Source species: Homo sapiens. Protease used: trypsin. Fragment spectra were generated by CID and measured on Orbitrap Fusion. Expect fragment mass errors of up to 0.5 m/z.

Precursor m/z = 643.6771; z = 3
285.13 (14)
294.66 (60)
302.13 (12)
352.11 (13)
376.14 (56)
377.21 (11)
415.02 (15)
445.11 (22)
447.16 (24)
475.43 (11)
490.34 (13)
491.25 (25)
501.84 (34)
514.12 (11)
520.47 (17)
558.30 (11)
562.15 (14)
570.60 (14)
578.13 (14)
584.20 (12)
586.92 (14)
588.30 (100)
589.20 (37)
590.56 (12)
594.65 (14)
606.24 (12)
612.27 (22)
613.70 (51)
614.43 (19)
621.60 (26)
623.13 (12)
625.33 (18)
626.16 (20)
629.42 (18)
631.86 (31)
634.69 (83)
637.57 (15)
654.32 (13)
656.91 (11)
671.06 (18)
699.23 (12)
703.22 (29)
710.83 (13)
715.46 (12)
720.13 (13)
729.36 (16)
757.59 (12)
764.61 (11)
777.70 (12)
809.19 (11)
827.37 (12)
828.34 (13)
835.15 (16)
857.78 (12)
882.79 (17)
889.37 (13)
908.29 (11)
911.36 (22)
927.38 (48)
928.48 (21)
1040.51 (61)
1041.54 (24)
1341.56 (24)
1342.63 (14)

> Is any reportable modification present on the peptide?
Yes. Mods: a TMT 6/10/11-plex tag on K16.

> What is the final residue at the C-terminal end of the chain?
Lysine (K)

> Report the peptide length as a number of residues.
Number of residues: 16.

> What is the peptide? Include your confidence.
IAVGSDADVVIWDPDK(tmt) (0.99)

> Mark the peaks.
588.30 is y3, 1040.51 is b11, 294.66 is y3²⁺, 376.14 is y1, 613.70 is b12²⁺, 927.38 is b10, 589.20 is y3 13C, 501.84 is y6²⁺, 703.22 is y4, 491.25 is y2, 1341.56 is b13, 1041.54 is b11 13C, 928.48 is b10 13C, 729.36 is b8, 637.57 is precursor-H2O³⁺, 1342.63 is b13 13C, 889.37 is y5, 828.34 is b9, 710.83 is b14-H2O²⁺, 352.11 is y4²⁺, 720.13 is b14²⁺, 377.21 is y1 13C, 908.29 is y15²⁺

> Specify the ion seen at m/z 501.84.
m/z 501.84 corresponds to y6²⁺, i.e. the last 6 residues (IWDPDK), charge 2+.

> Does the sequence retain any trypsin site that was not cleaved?
None.

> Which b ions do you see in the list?
b8, b9, b10, b11, b12, b13 and b14.

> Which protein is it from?
Dihydropyrimidinase-related protein 1 (CRMP1, Q14194), residues 401 to 416.